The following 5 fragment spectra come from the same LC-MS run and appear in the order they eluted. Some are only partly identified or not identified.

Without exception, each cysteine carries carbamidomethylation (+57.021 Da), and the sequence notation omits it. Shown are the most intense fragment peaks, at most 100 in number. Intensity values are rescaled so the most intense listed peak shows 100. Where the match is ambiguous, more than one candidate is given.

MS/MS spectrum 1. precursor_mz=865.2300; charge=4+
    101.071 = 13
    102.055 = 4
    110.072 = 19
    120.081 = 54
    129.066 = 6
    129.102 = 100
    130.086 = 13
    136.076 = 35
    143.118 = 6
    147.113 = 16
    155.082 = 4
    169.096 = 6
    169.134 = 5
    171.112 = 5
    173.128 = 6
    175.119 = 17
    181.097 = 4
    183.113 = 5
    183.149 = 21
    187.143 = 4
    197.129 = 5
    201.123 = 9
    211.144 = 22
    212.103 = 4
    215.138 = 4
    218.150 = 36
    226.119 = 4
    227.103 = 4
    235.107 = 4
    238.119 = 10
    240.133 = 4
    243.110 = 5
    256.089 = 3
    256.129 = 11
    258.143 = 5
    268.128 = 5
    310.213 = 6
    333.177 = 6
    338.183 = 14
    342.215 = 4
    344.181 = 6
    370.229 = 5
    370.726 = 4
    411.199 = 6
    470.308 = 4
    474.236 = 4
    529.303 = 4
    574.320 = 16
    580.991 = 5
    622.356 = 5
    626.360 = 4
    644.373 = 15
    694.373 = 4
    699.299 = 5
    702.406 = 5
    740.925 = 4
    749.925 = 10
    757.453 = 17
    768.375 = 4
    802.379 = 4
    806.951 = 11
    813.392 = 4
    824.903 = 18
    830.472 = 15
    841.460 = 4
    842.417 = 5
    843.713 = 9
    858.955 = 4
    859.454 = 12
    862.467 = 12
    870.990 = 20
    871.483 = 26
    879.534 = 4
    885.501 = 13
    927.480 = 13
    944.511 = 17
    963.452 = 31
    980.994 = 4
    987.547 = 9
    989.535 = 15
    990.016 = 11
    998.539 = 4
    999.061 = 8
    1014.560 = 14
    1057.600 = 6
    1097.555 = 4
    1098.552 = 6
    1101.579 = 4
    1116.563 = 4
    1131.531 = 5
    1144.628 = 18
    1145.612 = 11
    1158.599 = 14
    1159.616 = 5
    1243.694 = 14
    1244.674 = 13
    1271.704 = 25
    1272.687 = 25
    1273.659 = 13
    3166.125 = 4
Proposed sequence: RLTVSSLQESGLKVNQPASFAVSLNGAKGAIDAK at M+1 [90%]
What each peak is: 129.102 -> y1-H2O, 120.081 -> immonium F, 218.150 -> y2, 1271.704 -> b12, 870.990 -> b16(2+), 1144.628 -> y12, 944.511 -> y10, 757.453 -> b7, 574.320 -> y6, 147.113 -> y1, 644.373 -> b6, 830.472 -> y9, 989.535 -> b19-H2O(2+), 1243.694 -> y13, 1014.560 -> b9, 1158.599 -> b11, 130.086 -> y1-NH3, 885.501 -> b8, 101.071 -> immonium Q, 927.480 -> y10-NH3, 862.467 -> b16-NH3(2+), 859.454 -> y18(2+) M+1, 990.016 -> b19-NH3(2+), 806.951 -> b15(2+), 256.129 -> internal PAS, 749.925 -> b14(2+), 238.119 -> internal PAS-H2O, 201.123 -> y2-NH3, 333.177 -> y3, 143.118 -> internal GL-CO, 411.199 -> internal NQPA, 129.066 -> internal GA, 1057.600 -> y11, 169.096 -> internal PA, 197.129 -> internal LT-H2O, 580.991 -> b16(3+), 622.356 -> y13(2+), 258.143 -> internal SGL, 702.406 -> y7, 370.229 -> b7-H2O(2+), 171.112 -> internal GL, 243.110 -> internal NQ, 102.055 -> immonium E, 998.539 -> b19(2+), 240.133 -> internal SGL-H2O, 529.303 -> y11(2+), 187.143 -> internal LT-CO, 1101.579 -> b10, 740.925 -> b14-H2O(2+), 235.107 -> internal SF, 626.360 -> b6-H2O, 342.215 -> internal KVN, 226.119 -> internal QP, 215.138 -> internal LT, 470.308 -> b4, 474.236 -> internal PASFA, 858.955 -> y18(2+)

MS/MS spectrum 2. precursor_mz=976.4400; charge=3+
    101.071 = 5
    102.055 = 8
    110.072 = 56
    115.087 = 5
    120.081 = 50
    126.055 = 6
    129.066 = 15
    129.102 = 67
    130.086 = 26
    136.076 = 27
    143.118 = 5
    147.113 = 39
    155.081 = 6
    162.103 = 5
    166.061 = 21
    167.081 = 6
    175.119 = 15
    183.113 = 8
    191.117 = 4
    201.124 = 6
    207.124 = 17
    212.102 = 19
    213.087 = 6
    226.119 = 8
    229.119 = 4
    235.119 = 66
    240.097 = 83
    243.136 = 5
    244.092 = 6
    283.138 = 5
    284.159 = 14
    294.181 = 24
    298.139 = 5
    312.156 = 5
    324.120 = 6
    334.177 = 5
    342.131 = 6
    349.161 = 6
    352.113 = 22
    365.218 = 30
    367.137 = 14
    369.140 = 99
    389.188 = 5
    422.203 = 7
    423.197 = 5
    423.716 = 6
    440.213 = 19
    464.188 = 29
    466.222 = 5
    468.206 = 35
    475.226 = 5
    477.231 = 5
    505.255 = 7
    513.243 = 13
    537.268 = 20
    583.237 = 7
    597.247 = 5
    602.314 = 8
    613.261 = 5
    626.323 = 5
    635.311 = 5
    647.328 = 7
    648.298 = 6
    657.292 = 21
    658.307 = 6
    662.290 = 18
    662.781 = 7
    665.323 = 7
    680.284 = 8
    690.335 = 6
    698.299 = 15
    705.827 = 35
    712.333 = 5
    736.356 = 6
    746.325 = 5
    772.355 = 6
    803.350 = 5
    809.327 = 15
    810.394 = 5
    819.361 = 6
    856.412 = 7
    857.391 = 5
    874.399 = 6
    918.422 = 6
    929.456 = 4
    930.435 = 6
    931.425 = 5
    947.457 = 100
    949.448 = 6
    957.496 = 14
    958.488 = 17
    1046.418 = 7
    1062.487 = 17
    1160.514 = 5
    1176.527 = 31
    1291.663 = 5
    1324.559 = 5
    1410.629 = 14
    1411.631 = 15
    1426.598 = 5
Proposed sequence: QQEVETELKMWDPHNDPNAQGDAFK [90%]
What each peak is: 947.457 -> y9, 369.140 -> b3-NH3, 240.097 -> b2-NH3, 129.102 -> y1-H2O, 235.119 -> internal PH, 110.072 -> immonium H, 120.081 -> immonium F, 147.113 -> y1, 468.206 -> b4-NH3, 705.827 -> y13(2+), 1176.527 -> y11, 365.218 -> y3, 464.188 -> internal DPHN, 130.086 -> y1-NH3, 294.181 -> y2, 657.292 -> y12(2+), 537.268 -> y5, 212.102 -> internal PN, 1062.487 -> y10, 207.124 -> internal PH-CO, 1411.631 -> y13 M+1, 698.299 -> b6-NH3, 367.137 -> internal HND, 1410.629 -> y13, 102.055 -> immonium E, 183.113 -> y3(2+), 665.323 -> y6, 648.298 -> y6-NH3, 213.087 -> internal DP, 201.124 -> internal EV-CO, 349.161 -> internal PHN, 736.356 -> y7, 930.435 -> y9-NH3, 244.092 -> internal GDA, 243.136 -> internal EL, 283.138 -> internal PNA, 597.247 -> b5-NH3, 101.071 -> a1, 229.119 -> internal EV, 929.456 -> y9-H2O

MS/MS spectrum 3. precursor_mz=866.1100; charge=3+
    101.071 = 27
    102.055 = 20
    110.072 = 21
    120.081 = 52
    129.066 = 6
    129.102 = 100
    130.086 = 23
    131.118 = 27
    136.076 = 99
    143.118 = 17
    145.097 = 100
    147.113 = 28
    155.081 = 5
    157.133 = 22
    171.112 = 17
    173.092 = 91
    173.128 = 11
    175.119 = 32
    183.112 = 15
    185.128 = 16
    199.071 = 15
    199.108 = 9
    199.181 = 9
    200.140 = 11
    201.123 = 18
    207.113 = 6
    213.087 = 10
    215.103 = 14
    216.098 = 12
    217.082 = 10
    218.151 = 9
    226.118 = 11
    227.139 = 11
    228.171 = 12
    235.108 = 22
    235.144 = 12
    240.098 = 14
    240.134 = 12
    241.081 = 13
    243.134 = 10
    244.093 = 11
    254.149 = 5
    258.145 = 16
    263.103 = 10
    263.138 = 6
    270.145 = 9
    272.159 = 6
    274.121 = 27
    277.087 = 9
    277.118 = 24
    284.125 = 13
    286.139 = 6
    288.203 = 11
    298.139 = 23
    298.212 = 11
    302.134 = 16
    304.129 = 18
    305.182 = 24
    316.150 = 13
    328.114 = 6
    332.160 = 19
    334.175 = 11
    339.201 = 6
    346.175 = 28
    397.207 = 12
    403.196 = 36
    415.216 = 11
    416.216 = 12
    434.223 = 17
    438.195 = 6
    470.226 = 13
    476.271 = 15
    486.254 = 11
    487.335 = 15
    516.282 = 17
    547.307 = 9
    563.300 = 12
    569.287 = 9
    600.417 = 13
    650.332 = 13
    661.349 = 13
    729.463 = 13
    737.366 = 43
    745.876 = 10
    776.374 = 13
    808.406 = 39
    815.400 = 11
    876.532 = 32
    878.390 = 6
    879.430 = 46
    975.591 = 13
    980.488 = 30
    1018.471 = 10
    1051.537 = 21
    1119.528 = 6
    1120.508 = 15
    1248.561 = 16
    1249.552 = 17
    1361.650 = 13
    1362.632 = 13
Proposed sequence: TAVDSLVAYSVKIETNEN[+0.9840]NLESAK [45%] / TAVDSLVAYSVKIETNENNLESAK at M+1 [40%]
A deamidated peptide is hard to tell from a heavier isotope of the unmodified one.
What each peak is for the first candidate: 129.102 -> y1-H2O, 145.097 -> a2, 136.076 -> immonium Y, 173.092 -> b2, 147.113 -> y1, 305.182 -> y3, 130.086 -> y1-NH3, 298.139 -> internal DSL-H2O, 102.055 -> immonium E, 201.123 -> y2-NH3, 434.223 -> y4, 1249.552 -> y11, 302.134 -> internal VDS, 1120.508 -> y10, 776.374 -> y7, 1362.632 -> y12, 284.125 -> internal VDS-H2O, 661.349 -> y6, 316.150 -> internal DSL, 416.216 -> y4-H2O, 200.140 -> y2-H2O, 334.175 -> internal VAY, 415.216 -> internal VDSL, 745.876 -> y13(2+), 218.151 -> y2, 547.307 -> y5, 569.287 -> b6-H2O, 272.159 -> b3, 286.139 -> internal AVD, 155.081 -> b2-H2O, 254.149 -> b3-H2O

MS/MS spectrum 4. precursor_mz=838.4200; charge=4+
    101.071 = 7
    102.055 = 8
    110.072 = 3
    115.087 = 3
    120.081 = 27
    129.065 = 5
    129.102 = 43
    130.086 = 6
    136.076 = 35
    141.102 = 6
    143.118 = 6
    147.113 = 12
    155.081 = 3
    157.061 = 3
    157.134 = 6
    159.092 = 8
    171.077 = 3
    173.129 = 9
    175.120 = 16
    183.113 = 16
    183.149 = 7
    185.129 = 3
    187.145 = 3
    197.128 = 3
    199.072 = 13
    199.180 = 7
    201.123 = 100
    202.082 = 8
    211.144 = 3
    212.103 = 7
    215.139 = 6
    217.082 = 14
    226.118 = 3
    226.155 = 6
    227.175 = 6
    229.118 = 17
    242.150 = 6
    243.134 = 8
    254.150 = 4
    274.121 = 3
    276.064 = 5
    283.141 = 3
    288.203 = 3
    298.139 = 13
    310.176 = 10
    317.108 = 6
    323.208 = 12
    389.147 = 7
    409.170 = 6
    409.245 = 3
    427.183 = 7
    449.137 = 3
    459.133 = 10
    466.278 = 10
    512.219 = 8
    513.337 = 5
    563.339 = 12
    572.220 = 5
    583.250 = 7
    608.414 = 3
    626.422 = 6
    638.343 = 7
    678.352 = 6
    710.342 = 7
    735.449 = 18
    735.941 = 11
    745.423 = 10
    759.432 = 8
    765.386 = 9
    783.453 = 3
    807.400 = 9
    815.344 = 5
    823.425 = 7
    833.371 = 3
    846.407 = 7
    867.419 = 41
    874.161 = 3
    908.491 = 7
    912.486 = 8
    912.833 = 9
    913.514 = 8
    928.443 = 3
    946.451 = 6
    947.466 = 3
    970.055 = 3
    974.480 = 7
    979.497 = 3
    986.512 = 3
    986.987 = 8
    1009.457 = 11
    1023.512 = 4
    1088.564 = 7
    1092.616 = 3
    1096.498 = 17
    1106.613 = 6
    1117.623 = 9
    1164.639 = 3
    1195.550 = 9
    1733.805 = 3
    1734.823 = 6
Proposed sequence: DLNSDMDSILASLKLPPKSEVSSDEDIQFR at M+1 [90%]
What each peak is: 201.123 -> a2, 867.419 -> y15(2+), 120.081 -> immonium F, 229.118 -> b2, 1096.498 -> y9, 175.120 -> y1, 563.339 -> y4, 323.208 -> internal PPK, 1009.457 -> y8, 807.400 -> y6, 1195.550 -> y10, 102.055 -> immonium E, 101.071 -> immonium Q, 317.108 -> internal NSD, 1734.823 -> y15 M+1, 678.352 -> y5, 1733.805 -> y15, 449.137 -> internal SDMD, 979.497 -> y17-NH3(2+)

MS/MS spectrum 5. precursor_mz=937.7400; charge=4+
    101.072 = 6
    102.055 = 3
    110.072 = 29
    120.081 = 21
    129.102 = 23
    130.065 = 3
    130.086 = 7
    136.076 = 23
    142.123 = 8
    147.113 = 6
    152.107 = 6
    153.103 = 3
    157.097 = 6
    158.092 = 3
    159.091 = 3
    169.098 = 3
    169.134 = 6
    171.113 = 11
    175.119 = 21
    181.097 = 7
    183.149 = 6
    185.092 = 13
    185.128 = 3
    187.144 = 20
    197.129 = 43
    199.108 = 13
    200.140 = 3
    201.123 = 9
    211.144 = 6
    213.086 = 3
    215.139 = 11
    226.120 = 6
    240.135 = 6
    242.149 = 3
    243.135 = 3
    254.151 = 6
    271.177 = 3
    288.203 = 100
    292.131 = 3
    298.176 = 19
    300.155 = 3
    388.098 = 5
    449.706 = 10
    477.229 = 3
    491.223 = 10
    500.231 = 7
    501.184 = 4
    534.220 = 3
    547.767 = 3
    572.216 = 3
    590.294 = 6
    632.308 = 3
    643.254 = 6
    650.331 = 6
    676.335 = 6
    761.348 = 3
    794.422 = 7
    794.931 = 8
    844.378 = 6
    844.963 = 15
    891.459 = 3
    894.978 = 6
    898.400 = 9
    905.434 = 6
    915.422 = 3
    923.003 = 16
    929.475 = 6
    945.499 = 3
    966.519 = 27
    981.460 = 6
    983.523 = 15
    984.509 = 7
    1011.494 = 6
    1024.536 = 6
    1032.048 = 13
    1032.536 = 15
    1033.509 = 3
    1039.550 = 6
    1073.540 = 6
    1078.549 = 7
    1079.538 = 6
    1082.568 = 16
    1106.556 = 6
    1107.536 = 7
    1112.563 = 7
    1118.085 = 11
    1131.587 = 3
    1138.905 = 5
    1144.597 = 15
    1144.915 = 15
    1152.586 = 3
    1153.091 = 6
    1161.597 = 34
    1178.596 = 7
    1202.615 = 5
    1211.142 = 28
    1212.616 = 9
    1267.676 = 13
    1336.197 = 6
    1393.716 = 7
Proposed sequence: LTTPTYGDLNHLVSATMSGVTTSLRFPGQLNADLR at M+1 [80%] / LTTPTYGDLN[+0.9840]HLVSATMSGVTTSLRFPGQLNADLR [5%]
A deamidated peptide is hard to tell from a heavier isotope of the unmodified one.
What each peak is for the first candidate: 288.203 -> y2, 197.129 -> b2-H2O, 1161.597 -> y22(2+), 110.072 -> immonium H, 1211.142 -> y23(2+), 966.519 -> y18(2+), 129.102 -> internal GV-CO, 136.076 -> immonium Y, 120.081 -> immonium F, 175.119 -> y1, 187.144 -> a2, 298.176 -> b3-H2O, 1082.568 -> y20(2+), 923.003 -> y17(2+), 983.523 -> y9, 844.963 -> y15(2+), 1144.597 -> y32(3+), 1267.676 -> y24(2+), 199.108 -> internal TP, 1032.048 -> y19(2+), 171.113 -> internal TP-CO, 215.139 -> b2, 1118.085 -> y21(2+), 201.123 -> internal VT, 181.097 -> internal TP-H2O, 794.422 -> y14(2+), 1078.549 -> y30(3+), 101.072 -> immonium Q, 1153.091 -> y22-NH3(2+), 157.097 -> internal GV, 1073.540 -> y20-H2O(2+), 1336.197 -> y25(2+), 1202.615 -> y23-NH3(2+), 534.220 -> internal PTYGD, 158.092 -> y1-NH3, 1152.586 -> y22-H2O(2+), 300.155 -> internal TTP, 271.177 -> y2-NH3, 242.149 -> internal QL

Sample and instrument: organism=Homo sapiens. Cells fractionated into secreted, cytoplasmic and nuclear fractions; nuclear proteins digested; data-dependent bottom-up LC-MS/MS on Q Exactive Orbitrap; MaxQuant label-free quantification. Experimental condition: material: primary fibroblasts; treatment: untreated control; extract: nuclear protein fraction; method: LC-MS/MS Q Exactive, data-dependent, label-free. Digestion protease: trypsin. Fragmentation was carried out by HCD.